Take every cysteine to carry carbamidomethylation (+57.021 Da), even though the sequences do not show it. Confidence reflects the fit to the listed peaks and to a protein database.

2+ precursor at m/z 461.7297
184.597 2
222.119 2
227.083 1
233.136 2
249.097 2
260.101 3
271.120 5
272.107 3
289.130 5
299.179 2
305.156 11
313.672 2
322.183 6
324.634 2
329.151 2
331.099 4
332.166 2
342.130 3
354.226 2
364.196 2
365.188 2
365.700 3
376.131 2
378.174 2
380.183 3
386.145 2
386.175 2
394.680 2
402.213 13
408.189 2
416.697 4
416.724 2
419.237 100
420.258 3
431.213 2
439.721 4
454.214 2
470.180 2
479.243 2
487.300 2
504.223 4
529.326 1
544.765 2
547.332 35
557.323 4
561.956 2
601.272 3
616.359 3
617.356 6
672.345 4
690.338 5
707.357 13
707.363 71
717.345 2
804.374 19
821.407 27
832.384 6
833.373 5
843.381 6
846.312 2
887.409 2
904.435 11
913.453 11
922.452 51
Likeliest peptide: TNCKPFR
Match confidence: 99%
Theoretical neutral mass: 921.4491 Da | Bond coverage: 5 of 6 | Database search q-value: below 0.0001 | Taxon: Caulobacter vibrioides | Observed mass: 921.445 Da | Peptide ends: one end was not made by the enzyme | Order taken from the database: F6-R7
Labelled peaks: 289.130 -> internal CK, 305.156 -> y2-NH3+, 322.183 -> y2+, 376.131 -> b3+, 402.213 -> y3-NH3+, 419.237 -> y3+, 504.223 -> b4+, 547.332 -> y4+, 601.272 -> b5+, 690.338 -> y5-NH3+, 707.363 -> y5+, 804.374 -> y6-NH3+, 821.407 -> y6+, 922.452 -> precursor+

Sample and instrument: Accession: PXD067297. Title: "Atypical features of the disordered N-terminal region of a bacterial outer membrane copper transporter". Species: Caulobacter vibrioides NA1000. Sample conditions: strain: NA1000; medium: PYE. The proteins underwent trypsin digestion. Mass spectrometer used: timsTOF Pro.